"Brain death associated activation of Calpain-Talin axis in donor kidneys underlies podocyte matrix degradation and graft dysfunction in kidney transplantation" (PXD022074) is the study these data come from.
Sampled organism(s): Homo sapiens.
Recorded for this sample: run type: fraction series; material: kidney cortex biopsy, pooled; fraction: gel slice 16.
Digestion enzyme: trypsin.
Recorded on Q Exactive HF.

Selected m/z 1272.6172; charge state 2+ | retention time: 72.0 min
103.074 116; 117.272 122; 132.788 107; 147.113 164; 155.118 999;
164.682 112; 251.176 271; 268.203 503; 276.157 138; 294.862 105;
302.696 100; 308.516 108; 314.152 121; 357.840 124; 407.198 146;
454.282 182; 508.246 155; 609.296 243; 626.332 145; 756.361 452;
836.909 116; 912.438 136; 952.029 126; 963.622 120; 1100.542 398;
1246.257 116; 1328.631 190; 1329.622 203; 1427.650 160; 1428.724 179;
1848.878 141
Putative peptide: (+26)-IKWGDAGAEYVVESTGVFTTMEK (0.80)
Fragment ions: 147.113: y1, 251.176: b2-NH3, 268.203: b2, 276.157: y2, 407.198: y3, 454.282: b3, 508.246: y4, 609.296: y5, 626.332: b5, 756.361: y6, 836.909: b16-NH3^2, 1100.542: y10, 1328.631: y12